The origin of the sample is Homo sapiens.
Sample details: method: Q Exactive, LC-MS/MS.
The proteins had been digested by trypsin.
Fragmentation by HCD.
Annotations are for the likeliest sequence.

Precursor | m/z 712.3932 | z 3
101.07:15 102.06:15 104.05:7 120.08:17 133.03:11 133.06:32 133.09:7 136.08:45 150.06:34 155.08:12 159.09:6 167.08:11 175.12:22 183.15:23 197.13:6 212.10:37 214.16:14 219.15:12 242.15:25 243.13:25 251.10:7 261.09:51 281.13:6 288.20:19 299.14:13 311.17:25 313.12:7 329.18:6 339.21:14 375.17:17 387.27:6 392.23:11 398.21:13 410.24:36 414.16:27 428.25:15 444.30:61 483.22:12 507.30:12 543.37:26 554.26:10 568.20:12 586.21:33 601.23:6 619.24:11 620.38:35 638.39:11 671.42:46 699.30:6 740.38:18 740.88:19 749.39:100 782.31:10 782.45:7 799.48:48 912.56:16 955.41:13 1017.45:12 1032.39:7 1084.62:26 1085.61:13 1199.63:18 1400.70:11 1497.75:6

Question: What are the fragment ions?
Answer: 175.12 -> y1 | 288.20 -> y2 | 387.27 -> y3 | 444.30 -> y4 | 543.37 -> y5 | 671.42 -> y6 | 799.48 -> y7 | 912.56 -> y8 | 1084.62 -> y10 | 1199.63 -> y11 | 749.39 -> y15^2 | 242.15 -> b2 | 329.18 -> b3 | 428.25 -> b4 | 638.39 -> b6 | 782.45 -> y7-NH3 | 740.38 -> y15-H2O^2 | 740.88 -> y15-NH3^2 | 311.17 -> b3-H2O | 410.24 -> b4-H2O | 507.30 -> b5-H2O | 620.38 -> b6-H2O | 101.07 -> a1 | 214.16 -> a2 | 155.08 -> internal PG | 197.13 -> internal VP | 212.10 -> internal PGG | 299.14 -> internal PGGS | 414.16 -> internal PGGSN[Deamidated]

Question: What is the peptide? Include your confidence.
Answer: QLSVPIPGGSN[Deamidated]GDIQQVGVIR
Chance of being right: 0.99

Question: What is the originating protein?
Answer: E3 ubiquitin-protein ligase TRIM33 (TRIM33, Q9UPN9), residues 160 to 180.

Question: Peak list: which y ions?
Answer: y1, y2, y3, y4, y5, y6, y7, y8, y10, y11 and y15.

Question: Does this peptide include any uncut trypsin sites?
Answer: None were missed.